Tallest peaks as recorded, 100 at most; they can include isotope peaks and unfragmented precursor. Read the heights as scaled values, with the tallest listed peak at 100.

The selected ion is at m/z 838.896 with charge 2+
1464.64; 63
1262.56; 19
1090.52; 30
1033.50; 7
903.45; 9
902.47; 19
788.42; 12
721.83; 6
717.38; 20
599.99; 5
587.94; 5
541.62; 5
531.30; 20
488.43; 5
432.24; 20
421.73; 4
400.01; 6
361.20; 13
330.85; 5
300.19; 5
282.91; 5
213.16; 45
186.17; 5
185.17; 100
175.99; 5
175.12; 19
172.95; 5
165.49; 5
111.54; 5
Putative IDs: no reliable match
Observed mass: 1675.777 Da

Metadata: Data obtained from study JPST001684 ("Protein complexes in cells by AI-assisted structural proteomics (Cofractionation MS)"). Organism of origin: Bacillus subtilis subsp. subtilis str. 168. Conditions of this sample: strain: 168. Protease: trypsin. The instrument used was Q Exactive.